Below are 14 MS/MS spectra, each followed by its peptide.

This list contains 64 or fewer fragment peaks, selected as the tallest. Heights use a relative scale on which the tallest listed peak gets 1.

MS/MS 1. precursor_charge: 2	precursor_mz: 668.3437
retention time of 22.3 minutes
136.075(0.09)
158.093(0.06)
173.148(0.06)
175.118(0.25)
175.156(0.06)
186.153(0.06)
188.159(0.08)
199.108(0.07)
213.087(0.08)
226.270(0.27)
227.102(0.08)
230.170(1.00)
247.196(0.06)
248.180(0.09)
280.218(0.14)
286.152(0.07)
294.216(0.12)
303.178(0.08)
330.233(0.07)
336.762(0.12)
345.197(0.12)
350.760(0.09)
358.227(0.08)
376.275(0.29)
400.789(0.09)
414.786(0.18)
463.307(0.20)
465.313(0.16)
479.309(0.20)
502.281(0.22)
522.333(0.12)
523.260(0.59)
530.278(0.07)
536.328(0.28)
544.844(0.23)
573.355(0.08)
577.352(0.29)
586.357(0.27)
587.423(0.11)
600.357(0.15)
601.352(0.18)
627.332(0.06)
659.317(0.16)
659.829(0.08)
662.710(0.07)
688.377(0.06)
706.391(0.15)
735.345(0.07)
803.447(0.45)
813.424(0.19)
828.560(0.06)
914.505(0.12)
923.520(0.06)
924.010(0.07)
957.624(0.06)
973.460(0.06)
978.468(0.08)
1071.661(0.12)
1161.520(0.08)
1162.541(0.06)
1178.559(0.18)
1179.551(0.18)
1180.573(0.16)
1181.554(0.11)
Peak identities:
y1+ 175.12
y2+ 303.18
y4+ 523.26
y6+ 735.35
y9+ 978.47
b1+ 358.23
b3+ 502.28
b4+ 601.35
b6+ 813.42
y1-NH3+ 158.09
y2-NH3+ 286.15
a1+ 330.23
a4+ 573.36
precursor-NH3++ 659.83
imm. Y 136.08
whole tag 230.17
Call: (tmt)-QGSVPDYGQR 98%
PTMs: a TMT 6/10/11-plex tag on the N-terminus | Monoisotopic mass: 1334.6782 Da

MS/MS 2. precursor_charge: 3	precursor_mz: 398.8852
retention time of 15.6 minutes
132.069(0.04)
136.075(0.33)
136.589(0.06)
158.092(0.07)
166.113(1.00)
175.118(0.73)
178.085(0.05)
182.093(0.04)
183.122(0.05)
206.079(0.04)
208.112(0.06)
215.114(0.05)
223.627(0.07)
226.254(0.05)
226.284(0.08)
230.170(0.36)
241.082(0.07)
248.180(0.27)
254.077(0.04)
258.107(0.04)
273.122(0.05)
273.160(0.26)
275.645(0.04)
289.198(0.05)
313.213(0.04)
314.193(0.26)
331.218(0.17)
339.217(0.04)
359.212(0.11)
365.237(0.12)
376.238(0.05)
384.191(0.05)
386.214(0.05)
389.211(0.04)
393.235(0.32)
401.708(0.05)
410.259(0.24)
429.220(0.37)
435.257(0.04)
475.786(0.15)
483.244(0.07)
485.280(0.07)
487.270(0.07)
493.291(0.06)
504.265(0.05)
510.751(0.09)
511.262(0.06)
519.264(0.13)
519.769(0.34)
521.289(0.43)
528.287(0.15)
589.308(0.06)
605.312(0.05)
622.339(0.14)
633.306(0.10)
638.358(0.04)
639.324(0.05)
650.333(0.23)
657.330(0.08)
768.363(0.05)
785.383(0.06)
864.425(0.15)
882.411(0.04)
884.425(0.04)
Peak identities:
y1+ 175.12
y2+ 331.22
y2++ 166.11
y3++ 223.63
y4++ 273.16
y6++ 401.71
b1+ 393.24
b2+ 521.29
b3+ 650.33
b5+ 864.43
y1-NH3+ 158.09
y2-NH3+ 314.19
y3-NH3+ 429.22
y3-NH3++ 215.11
y4-NH3+ 528.29
y5-NH3+ 657.33
y6-NH3+ 785.38
b2-NH3+ 504.27
b3-NH3+ 633.31
a1+ 365.24
a2+ 493.29
a3+ 622.34
int QE 258.11
imm. Y 136.08
whole tag 230.17
Call: (tmt)-YQEVDRR 99%
PTMs: a TMT 6/10/11-plex tag on the N-terminus | Monoisotopic mass: 1193.6356 Da

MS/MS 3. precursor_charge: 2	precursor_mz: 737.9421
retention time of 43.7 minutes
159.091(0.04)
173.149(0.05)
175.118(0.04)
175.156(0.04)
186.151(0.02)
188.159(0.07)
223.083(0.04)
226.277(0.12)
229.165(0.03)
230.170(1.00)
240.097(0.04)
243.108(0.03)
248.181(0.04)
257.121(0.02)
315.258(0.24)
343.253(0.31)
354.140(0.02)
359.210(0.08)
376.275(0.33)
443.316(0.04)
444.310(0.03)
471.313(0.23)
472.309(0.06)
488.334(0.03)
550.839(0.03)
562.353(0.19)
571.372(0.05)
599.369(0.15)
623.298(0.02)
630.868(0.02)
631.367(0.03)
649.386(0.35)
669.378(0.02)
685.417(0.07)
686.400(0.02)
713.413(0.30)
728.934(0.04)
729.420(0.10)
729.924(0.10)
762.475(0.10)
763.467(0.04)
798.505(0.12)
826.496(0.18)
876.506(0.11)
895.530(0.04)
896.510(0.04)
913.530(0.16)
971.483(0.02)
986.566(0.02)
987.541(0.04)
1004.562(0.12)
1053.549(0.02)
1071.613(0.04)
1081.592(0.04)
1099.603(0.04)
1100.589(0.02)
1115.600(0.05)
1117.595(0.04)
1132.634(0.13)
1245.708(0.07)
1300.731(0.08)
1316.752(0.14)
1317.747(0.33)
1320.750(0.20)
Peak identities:
y1+ 376.28
y2+ 562.35
y3+ 649.39
y4+ 762.48
y5+ 876.51
y6+ 1004.56
y7+ 1132.63
b1+ 343.25
b2+ 471.31
b3+ 599.37
b4+ 713.41
b5+ 826.50
b6+ 913.53
b7+ 1099.60
y3-H2O+ 631.37
y6-H2O+ 986.57
y6-NH3+ 987.54
y7-NH3+ 1115.60
b6-NH3+ 896.51
b7-H2O+ 1081.59
a1+ 315.26
a2+ 443.32
a3+ 571.37
a4+ 685.42
a5+ 798.51
a7+ 1071.61
precursor-H2O++ 728.93
precursor-NH3++ 729.42
int QN 243.11
imm. W 159.09
whole tag 230.17
precursor-NH3++ iso1 729.92
Call: (tmt)-LQQNISWK(tmt) 99%
PTMs: a TMT 6/10/11-plex tag on the N-terminus and a TMT 6/10/11-plex tag on K8 | Monoisotopic mass: 1473.8709 Da

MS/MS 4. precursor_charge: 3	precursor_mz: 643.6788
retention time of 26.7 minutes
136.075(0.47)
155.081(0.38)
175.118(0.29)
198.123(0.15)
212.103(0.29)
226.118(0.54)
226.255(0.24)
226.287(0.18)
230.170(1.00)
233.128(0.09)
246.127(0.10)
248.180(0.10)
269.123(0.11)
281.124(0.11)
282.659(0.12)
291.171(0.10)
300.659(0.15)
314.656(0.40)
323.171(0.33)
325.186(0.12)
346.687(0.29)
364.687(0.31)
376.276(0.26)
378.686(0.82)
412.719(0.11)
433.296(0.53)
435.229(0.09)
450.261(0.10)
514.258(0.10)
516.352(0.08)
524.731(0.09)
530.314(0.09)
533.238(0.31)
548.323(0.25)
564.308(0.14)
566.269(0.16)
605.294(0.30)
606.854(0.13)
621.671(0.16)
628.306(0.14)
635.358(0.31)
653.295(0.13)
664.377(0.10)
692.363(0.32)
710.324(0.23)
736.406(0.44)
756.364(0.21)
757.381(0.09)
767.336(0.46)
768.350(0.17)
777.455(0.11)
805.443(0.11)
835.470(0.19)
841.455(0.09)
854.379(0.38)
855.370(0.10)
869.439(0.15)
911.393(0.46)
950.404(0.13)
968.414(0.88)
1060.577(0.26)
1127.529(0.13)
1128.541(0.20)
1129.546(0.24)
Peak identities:
y1+ 376.28
y2+ 433.30
y3+ 548.32
y4+ 635.36
y5+ 736.41
y6+ 835.47
y8+ 1060.58
b2+ 514.26
b3+ 628.31
b3++ 314.66
b4+ 756.36
b4++ 378.69
b5+ 869.44
b5++ 435.23
y3-H2O+ 530.31
b2-CH4SO+ 450.26
b3-CH4SO+ 564.31
b4-CH4SO+ 692.36
a5+ 841.46
int PQV 325.19
whole tag 230.17
Call: (tmt)-M(ox)HNQIPQVTSDGK(tmt) 99%
PTMs: a TMT 6/10/11-plex tag on the N-terminus, oxidation on M1 and a TMT 6/10/11-plex tag on K13 | Monoisotopic mass: 1928.0191 Da

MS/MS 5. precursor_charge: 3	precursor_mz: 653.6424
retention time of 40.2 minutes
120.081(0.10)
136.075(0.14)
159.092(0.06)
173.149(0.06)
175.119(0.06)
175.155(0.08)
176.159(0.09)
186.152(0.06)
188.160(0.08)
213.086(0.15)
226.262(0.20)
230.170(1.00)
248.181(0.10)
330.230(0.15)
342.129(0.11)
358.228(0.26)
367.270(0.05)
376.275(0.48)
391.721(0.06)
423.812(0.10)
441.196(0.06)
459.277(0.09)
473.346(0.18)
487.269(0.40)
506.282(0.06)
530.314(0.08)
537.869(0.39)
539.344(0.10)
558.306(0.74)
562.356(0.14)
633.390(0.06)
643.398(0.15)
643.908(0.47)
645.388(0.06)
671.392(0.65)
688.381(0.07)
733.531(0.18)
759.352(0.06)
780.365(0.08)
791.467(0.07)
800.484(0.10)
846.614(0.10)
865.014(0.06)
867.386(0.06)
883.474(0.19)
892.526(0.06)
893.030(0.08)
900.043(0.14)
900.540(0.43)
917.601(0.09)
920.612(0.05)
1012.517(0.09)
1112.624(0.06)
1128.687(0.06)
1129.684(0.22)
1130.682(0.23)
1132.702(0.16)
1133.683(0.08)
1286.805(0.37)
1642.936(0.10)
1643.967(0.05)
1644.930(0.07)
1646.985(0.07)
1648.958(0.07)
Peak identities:
y1+ 376.28
y2+ 562.36
y3+ 633.39
b2+ 506.28
b4+ 780.37
b5+ 867.39
imm. F 120.08
imm. W 159.09
whole tag 230.17
Call: (tmt)-EFC(cam)NSPDC(cam)SAWK(tmt) 90%
PTMs: a TMT 6/10/11-plex tag on the N-terminus, carbamidomethylation on C3, carbamidomethylation on C8 and a TMT 6/10/11-plex tag on K12 | Monoisotopic mass: 1957.9068 Da

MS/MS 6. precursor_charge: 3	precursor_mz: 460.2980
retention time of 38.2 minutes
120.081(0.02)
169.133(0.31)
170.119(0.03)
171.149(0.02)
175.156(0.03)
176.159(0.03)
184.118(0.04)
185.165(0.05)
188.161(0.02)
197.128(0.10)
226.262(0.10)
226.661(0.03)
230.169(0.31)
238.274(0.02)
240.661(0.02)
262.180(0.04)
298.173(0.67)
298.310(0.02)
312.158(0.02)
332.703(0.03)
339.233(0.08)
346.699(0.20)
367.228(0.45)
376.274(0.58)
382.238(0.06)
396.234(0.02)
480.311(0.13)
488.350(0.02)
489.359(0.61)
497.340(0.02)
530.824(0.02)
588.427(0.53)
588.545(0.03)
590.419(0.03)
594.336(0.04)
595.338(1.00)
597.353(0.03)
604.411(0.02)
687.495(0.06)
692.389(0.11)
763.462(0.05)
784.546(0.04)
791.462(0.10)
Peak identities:
y1+ 376.27
y2+ 489.36
y3+ 588.43
y4+ 687.50
y5+ 784.55
b1+ 367.23
b1++ 184.12
b2+ 480.31
b2++ 240.66
b3+ 595.34
b3++ 298.17
b4+ 692.39
b4++ 346.70
b5+ 791.46
b5++ 396.23
a1+ 339.23
a5+ 763.46
int PV-CO 169.13
int PV 197.13
whole tag 230.17
Call: (tmt)-HIDPVVLK(tmt) 99%
PTMs: a TMT 6/10/11-plex tag on the N-terminus and a TMT 6/10/11-plex tag on K8 | Monoisotopic mass: 1377.8750 Da

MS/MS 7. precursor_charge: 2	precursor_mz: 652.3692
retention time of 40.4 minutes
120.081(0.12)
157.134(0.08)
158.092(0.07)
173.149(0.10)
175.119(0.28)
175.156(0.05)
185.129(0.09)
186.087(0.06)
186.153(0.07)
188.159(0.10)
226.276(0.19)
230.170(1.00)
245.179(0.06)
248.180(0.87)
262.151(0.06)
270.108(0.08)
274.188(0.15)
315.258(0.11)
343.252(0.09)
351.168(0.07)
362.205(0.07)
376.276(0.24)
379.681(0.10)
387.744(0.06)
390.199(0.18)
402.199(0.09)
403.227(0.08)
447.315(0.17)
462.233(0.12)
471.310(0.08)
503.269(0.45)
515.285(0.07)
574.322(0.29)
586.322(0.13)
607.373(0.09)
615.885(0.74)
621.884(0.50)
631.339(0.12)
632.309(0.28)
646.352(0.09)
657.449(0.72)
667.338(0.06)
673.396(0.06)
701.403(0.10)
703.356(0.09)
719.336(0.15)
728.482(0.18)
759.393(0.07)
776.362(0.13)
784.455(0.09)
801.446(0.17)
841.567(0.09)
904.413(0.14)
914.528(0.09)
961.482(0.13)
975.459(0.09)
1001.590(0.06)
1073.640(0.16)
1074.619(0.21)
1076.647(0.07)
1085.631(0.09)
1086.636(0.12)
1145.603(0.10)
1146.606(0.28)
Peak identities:
y1+ 175.12
y2+ 262.15
y6+ 673.40
y8+ 961.48
b1+ 343.25
b2+ 471.31
b3+ 631.34
b5+ 801.45
b6+ 914.53
y1-NH3+ 158.09
a1+ 315.26
whole tag 230.17
Call: (tmt)-LQC(cam)LGLQSR 90%
PTMs: a TMT 6/10/11-plex tag on the N-terminus and carbamidomethylation on C3 | Monoisotopic mass: 1302.7281 Da

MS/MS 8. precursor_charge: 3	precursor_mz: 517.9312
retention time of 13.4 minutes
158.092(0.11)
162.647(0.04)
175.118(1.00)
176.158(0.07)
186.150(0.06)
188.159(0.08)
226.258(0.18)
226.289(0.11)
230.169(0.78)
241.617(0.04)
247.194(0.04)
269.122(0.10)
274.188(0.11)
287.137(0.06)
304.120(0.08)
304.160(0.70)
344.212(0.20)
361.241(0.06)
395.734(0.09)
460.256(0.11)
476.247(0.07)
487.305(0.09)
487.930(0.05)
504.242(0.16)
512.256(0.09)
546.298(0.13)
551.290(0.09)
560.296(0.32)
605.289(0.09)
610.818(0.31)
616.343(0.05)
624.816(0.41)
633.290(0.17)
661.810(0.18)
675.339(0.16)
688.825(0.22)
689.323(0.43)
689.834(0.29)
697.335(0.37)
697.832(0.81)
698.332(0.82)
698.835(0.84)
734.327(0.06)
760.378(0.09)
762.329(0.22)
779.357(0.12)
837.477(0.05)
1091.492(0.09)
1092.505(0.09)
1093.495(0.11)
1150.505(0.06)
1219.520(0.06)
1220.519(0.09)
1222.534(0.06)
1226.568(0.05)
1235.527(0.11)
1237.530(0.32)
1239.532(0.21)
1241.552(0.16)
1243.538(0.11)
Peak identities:
y1+ 175.12
y2+ 304.16
y4++ 395.73
y5++ 460.26
b1+ 344.21
b2+ 504.24
b3+ 633.29
b4+ 762.33
b5++ 560.30
b6++ 624.82
y1-NH3+ 158.09
y2-NH3+ 287.14
b5-H2O++ 551.29
a2+ 476.25
a3+ 605.29
precursor-NH3+++ 512.26
whole tag 230.17
Call: (tmt)-NC(cam)EEK(tmt)EER 99%
PTMs: a TMT 6/10/11-plex tag on the N-terminus, carbamidomethylation on C2 and a TMT 6/10/11-plex tag on K5 | Monoisotopic mass: 1550.7765 Da

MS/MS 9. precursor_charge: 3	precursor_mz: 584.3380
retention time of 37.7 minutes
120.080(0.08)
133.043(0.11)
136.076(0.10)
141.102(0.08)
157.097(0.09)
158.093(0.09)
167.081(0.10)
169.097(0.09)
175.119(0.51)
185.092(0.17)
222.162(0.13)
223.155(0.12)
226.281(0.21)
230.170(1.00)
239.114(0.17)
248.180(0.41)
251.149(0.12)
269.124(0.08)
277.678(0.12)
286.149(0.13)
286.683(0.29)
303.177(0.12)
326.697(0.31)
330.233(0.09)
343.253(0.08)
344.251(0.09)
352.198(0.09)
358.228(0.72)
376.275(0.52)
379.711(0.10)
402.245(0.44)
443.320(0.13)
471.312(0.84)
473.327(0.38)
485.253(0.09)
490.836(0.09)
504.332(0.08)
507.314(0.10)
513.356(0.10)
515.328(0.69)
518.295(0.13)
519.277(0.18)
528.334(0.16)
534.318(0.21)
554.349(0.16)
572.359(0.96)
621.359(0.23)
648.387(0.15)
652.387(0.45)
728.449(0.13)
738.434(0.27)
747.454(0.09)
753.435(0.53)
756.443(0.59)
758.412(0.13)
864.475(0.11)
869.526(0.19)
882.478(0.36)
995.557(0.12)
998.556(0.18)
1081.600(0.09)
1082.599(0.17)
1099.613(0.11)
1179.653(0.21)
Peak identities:
y1+ 175.12
y2+ 303.18
y3+ 402.25
y4+ 515.33
y5+ 652.39
y5++ 326.70
y6+ 753.44
y7+ 882.48
y8+ 995.56
y9+ 1082.60
y10+ 1179.65
b1+ 358.23
b2+ 471.31
b3+ 572.36
b5+ 756.44
b6+ 869.53
b8+ 1099.61
y1-NH3+ 158.09
y2-NH3+ 286.15
b3-H2O+ 554.35
b5-H2O+ 738.43
b8-H2O+ 1081.60
a1+ 330.23
a2+ 443.32
a5+ 728.45
int PS-CO 157.10
int PS-H2O 167.08
int PS 185.09
int HL-CO 223.16
int TH 239.11
int HL 251.15
int THL 352.20
whole tag 230.17
Call: (tmt)-QITPSLETHLVQR 99%
PTMs: a TMT 6/10/11-plex tag on the N-terminus | Monoisotopic mass: 1749.9940 Da

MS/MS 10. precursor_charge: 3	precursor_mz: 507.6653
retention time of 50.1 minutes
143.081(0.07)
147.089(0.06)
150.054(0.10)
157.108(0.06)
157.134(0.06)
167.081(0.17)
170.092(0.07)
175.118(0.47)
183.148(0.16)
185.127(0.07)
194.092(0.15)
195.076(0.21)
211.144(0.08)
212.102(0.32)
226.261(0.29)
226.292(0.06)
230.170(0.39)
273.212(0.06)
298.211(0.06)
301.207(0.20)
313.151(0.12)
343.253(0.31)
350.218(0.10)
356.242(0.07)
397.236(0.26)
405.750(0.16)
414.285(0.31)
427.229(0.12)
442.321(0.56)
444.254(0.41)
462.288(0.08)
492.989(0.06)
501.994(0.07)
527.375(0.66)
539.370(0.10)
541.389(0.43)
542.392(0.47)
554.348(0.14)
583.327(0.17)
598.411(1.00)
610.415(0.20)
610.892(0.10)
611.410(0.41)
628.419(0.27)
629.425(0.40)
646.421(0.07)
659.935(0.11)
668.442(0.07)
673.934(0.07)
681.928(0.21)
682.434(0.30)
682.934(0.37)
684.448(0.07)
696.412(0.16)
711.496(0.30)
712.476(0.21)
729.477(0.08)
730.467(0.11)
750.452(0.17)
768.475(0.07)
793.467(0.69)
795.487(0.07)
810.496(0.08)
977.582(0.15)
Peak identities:
y1+ 175.12
y4+ 444.25
y7+ 810.50
y7++ 405.75
y8++ 462.29
y10++ 554.35
y11++ 610.89
b1+ 301.21
b2+ 414.29
b3+ 527.38
b4+ 598.41
b5+ 711.50
b8++ 539.37
b11++ 673.93
y1-H2O+ 157.11
y4-NH3+ 427.23
y5-NH3+ 583.33
y6-NH3+ 696.41
y7-NH3+ 793.47
y7-NH3++ 397.24
y9-NH3+ 977.58
a1+ 273.21
precursor-NH3+++ 501.99
int LA-CO 157.13
int LP-CO 183.15
int LA 185.13
int LP 211.14
int LLA 298.21
whole tag 230.17
Call: (tmt)-ALLALPIRPATR 99%
PTMs: a TMT 6/10/11-plex tag on the N-terminus | Monoisotopic mass: 1519.9765 Da

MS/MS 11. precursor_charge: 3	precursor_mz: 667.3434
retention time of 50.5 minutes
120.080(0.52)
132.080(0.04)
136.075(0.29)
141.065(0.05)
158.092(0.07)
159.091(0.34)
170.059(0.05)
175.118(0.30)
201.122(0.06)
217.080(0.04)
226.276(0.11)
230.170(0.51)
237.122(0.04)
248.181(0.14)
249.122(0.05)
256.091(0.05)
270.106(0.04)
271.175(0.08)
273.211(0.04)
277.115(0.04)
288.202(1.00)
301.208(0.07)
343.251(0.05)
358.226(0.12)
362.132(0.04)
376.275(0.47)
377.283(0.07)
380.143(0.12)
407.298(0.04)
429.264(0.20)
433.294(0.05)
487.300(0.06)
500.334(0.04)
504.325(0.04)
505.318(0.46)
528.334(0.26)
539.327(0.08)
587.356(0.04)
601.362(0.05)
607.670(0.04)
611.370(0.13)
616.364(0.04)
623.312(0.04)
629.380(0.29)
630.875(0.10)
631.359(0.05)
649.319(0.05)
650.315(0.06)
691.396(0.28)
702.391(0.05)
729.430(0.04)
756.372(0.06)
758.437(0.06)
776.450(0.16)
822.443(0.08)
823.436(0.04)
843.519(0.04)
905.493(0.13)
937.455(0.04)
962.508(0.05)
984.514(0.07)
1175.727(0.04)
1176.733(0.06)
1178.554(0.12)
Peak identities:
y1+ 376.28
y2+ 505.32
y3+ 691.40
y4+ 822.44
y5+ 937.46
b1+ 358.23
b2+ 429.26
b3+ 528.33
b4+ 629.38
b5+ 776.45
b6+ 905.49
b7+ 962.51
b4-H2O+ 611.37
b5-H2O+ 758.44
a3+ 500.33
int VT 201.12
int TD 217.08
int TF 249.12
int FE 277.12
imm. F 120.08
imm. W 159.09
whole tag 230.17
Call: (tmt)-QAVTFEGTDMWEK(tmt) 99%
PTMs: a TMT 6/10/11-plex tag on the N-terminus and a TMT 6/10/11-plex tag on K13 | Monoisotopic mass: 1999.0127 Da

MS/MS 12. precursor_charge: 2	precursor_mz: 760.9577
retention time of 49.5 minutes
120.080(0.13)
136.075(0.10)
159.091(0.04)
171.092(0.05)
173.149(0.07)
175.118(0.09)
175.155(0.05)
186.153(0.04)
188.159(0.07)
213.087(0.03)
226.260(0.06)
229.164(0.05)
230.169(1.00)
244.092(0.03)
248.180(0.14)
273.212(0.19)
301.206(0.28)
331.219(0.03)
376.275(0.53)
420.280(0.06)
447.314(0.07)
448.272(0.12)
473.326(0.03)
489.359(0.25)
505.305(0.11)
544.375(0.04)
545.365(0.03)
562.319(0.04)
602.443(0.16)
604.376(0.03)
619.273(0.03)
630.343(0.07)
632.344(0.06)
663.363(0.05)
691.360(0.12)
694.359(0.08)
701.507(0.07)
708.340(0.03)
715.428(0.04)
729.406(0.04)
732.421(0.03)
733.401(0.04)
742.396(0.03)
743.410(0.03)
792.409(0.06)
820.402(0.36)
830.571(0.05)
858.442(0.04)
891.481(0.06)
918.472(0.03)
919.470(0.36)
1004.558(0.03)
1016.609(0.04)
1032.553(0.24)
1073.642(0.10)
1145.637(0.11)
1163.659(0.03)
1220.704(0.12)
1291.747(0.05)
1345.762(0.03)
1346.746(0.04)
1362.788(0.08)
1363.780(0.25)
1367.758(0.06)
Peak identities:
y1+ 376.28
y2+ 489.36
y3+ 602.44
y4+ 701.51
y7+ 1016.61
y8+ 1073.64
y9+ 1220.70
b1+ 301.21
b2+ 448.27
b4+ 562.32
b5+ 691.36
b6+ 820.40
b7+ 919.47
b8+ 1032.55
b9+ 1145.64
a1+ 273.21
a2+ 420.28
a5+ 663.36
a6+ 792.41
a7+ 891.48
a8+ 1004.56
int GGE 244.09
imm. F 120.08
whole tag 230.17
Call: (tmt)-AFGGEEVILK(tmt) 99%
PTMs: a TMT 6/10/11-plex tag on the N-terminus and a TMT 6/10/11-plex tag on K10 | Monoisotopic mass: 1519.9016 Da

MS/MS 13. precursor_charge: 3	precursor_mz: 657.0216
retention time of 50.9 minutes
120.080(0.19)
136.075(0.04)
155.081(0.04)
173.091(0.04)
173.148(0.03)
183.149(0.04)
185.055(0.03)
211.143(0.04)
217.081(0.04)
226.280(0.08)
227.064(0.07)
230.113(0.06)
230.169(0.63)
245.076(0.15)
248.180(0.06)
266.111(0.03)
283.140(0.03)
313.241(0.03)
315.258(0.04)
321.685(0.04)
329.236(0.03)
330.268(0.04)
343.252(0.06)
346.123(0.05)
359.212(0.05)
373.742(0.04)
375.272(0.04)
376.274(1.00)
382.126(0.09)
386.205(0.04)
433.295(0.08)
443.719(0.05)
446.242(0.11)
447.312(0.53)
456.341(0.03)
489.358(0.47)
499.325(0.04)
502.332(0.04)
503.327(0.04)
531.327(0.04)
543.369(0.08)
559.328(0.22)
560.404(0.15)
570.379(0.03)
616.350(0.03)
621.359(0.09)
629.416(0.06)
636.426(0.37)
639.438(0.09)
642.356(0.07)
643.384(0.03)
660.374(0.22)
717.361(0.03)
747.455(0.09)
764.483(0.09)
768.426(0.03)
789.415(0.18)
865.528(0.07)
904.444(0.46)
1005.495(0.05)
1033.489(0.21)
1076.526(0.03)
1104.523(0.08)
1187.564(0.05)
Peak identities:
y1+ 376.27
y2+ 489.36
y3+ 636.43
y4+ 764.48
y5+ 865.53
b1+ 359.21
b2+ 446.24
b3+ 559.33
b4+ 660.37
b5+ 789.42
b6+ 904.44
b7+ 1033.49
b8+ 1104.52
y4-NH3+ 747.46
b9-H2O+ 1187.56
a3+ 531.33
a7+ 1005.50
a8+ 1076.53
int AT-H2O 155.08
int AT 173.09
int ED-CO 217.08
int ED-H2O 227.06
int TQ 230.11
int ED 245.08
int TED 346.12
imm. F 120.08
whole tag 230.17
Call: (tmt)-ESLTEDEATQFLK(tmt) 99%
PTMs: a TMT 6/10/11-plex tag on the N-terminus and a TMT 6/10/11-plex tag on K13 | Monoisotopic mass: 1968.0457 Da

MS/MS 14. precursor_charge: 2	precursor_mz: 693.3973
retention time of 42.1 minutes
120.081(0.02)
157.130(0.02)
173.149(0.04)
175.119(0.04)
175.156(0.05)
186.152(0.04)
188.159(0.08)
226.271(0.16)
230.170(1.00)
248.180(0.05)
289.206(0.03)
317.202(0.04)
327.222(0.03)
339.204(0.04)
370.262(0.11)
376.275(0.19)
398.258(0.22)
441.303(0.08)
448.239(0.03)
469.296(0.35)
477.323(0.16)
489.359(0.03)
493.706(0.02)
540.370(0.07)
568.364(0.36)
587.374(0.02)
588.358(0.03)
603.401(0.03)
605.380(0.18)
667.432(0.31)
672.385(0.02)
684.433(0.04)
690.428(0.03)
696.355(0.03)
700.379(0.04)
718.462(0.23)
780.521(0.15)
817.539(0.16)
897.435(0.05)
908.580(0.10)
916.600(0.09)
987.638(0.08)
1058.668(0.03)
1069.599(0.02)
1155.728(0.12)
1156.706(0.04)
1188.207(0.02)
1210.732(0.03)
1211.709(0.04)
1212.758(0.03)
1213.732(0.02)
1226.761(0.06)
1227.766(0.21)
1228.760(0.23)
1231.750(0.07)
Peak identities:
y1+ 376.28
y2+ 489.36
y3+ 603.40
y4+ 690.43
y7+ 1069.60
b1+ 317.20
b2+ 448.24
b4+ 696.36
b6+ 897.44
a1+ 289.21
imm. F 120.08
whole tag 230.17
Call: (tmt)-SMFTSNLK(tmt) 90%
PTMs: a TMT 6/10/11-plex tag on the N-terminus and a TMT 6/10/11-plex tag on K8 | Monoisotopic mass: 1384.7790 Da

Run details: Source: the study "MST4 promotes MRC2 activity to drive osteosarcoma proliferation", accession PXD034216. Material from Homo sapiens was analysed. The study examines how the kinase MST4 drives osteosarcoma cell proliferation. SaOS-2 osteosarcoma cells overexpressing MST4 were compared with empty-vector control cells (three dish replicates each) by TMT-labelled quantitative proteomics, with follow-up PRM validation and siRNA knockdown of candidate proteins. Proteins were subjected to digestion with trypsin. Spectra were recorded on Orbitrap Fusion using HCD fragmentation.